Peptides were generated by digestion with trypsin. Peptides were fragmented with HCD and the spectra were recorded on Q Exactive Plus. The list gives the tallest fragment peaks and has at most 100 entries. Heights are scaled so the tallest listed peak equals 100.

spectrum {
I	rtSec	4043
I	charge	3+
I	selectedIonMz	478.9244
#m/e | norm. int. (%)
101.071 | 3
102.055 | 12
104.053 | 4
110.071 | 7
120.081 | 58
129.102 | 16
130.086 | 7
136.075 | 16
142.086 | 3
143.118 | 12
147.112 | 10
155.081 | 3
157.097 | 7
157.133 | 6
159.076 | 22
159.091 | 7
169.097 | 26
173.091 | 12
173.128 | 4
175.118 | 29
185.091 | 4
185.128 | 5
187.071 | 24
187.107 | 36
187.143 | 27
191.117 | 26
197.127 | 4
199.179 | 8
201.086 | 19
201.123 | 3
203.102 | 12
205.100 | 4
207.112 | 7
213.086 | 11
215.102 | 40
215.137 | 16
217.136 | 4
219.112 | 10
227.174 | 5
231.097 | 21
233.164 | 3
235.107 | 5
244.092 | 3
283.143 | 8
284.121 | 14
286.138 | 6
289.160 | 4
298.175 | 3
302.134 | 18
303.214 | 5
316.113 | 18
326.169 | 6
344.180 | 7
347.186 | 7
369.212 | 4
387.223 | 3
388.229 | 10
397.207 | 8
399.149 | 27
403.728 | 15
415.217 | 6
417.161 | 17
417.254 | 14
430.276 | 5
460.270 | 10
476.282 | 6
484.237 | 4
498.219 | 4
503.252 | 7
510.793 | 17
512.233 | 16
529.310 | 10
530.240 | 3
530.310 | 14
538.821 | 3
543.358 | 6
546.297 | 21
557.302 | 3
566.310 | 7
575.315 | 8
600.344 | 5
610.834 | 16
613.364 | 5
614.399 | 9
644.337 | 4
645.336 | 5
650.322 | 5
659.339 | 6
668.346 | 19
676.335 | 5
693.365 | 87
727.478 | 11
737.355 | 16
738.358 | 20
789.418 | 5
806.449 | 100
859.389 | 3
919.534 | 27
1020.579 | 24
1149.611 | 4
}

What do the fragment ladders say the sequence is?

For precursor m/z 478.9244 and charge 3+: neutral mass 1433.751 Da.

Beginning at water plus a proton (19.018), read the y ions from the C-terminus:
y1 175.118: +156.100 = R
y2 303.214: +128.096 = K
y3 417.254: +114.040 = N
y4 546.297: +129.043 = E
y5 693.365: +147.068 = F
y6 806.449: +113.084 = L/I
y7 919.534: +113.085 = L/I
y8 1020.579: +101.045 = T
Gap between the last y ion and the whole peptide (MH+): 414.18 = an unresolved gap

b-ion series, N-terminus onward, starting at 1.007 (a proton):
b2 215.102: +214.095 = maybe D + V; order not shown
b3 286.138: +71.036 = A

Between the cleavages of b 286.138 and y 1020.579, by the precursor mass: 129.05 = E

These singly charged ions give only part of the sequence: [gap 214.095]AETLLFENKR. Each L may be isoleucine.

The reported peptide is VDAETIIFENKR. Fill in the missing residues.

- VD: calculated 214.095, observed 214.095
Total: 1433.751 Da calculated, 1433.751 Da from the precursor.

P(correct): 0.99
Interpreted peaks: 102.055 is Imm-E, 120.081 is Imm-F, 159.076 is int(DA-CO), 173.091 is int(AE-CO), 175.118 is y1, 187.071 is int(DA), 187.107 is a2, 187.143 is int(TI-CO), 197.127 is int(TI-H2O), 199.179 is int(II-CO), 201.086 is int(AE), 203.102 is int(ET-CO), 213.086 is int(ET-H2O), 215.102 is b2, 215.137 is int(TI), 227.174 is int(II), 231.097 is int(ET), 244.092 is int(EN), 284.121 is int(AET-H2O), 286.138 is b3, 302.134 is int(AET), 303.214 is y2, 316.113 is int(DAE), 326.169 is int(ETI-H2O), 344.180 is int(ETI), 347.186 is y5 2+, 403.728 is y6 2+, 415.217 is int(AETI), 417.161 is int(DAET), 417.254 is y3, 460.270 is y7 2+, 498.219 is b5-H2O, 510.793 is y8 2+, 546.297 is y4, 566.310 is y9-H2O 2+, 575.315 is y9 2+, 610.834 is y10 2+, 659.339 is y11-H2O 2+, 668.346 is y11 2+, 676.335 is y5-NH3, 693.365 is y5, 789.418 is y6-NH3, 806.449 is y6, 919.534 is y7, 1020.579 is y8